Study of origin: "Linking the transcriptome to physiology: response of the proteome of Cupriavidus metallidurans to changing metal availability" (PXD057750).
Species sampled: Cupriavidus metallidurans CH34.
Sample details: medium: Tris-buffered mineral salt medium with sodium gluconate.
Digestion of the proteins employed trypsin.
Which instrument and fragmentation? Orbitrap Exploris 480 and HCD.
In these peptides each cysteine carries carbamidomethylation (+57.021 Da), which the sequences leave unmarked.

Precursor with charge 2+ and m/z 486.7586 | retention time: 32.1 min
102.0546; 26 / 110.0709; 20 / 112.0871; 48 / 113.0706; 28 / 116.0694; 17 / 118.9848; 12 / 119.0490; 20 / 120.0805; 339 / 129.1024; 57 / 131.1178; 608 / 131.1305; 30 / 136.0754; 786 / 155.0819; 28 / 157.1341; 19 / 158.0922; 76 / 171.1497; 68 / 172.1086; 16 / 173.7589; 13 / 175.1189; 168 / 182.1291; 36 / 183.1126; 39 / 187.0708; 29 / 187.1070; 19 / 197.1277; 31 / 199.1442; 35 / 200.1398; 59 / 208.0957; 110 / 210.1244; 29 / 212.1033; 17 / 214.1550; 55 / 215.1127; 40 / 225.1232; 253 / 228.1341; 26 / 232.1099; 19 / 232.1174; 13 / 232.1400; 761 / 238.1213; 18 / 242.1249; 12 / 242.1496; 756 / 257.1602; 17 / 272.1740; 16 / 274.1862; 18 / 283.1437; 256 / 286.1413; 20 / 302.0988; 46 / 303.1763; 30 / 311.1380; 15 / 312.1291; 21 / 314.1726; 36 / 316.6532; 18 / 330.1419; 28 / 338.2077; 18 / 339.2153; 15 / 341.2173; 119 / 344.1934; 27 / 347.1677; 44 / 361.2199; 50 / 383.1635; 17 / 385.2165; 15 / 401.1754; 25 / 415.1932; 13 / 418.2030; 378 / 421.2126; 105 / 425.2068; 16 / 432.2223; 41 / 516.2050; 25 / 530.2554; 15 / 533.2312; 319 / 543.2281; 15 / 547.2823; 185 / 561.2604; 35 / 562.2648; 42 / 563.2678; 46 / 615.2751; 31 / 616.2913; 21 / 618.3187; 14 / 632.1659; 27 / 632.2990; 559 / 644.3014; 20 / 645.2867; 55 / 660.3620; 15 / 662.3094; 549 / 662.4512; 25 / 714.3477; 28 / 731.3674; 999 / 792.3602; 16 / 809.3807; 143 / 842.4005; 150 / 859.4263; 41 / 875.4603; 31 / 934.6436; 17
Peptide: LQVVDADGR
P(correct): 99%
Modified residues: none; Formula: C40H69N13O15; Intensity explained: 56%; Protein match: Phosphoglucosamine mutase (glmM, Q1LLB1); Taxon: Cupriavidus metallidurans
Assigned peaks: 112.0871 (imm R-NH3), 158.0922 (y1-NH3), 171.1497 (internal-VV-CO), 175.1189 (y1), 187.0708 (internal-DA), 199.1442 (internal-VV), 200.1398 (internal-QV-CO), 214.1550 (a2), 215.1127 (y2-NH3), 225.1232 (b2-NH3), 228.1341 (internal-QV), 232.1400 (y2), 242.1496 (b2), 286.1413 (internal-VDA), 302.0988 (internal-DAD), 314.1726 (internal-VVD), 316.6532 (y6²⁺), 330.1419 (y3-NH3), 341.2173 (b3), 347.1677 (y3), 401.1754 (y4-NH3), 418.2030 (y4), 421.2126 (y8-H2O²⁺), 516.2050 (y5-NH3), 533.2312 (y5), 615.2751 (y6-NH3), 632.2990 (y6), 714.3477 (y7-NH3), 731.3674 (y7), 842.4005 (y8-NH3), 859.4263 (y8)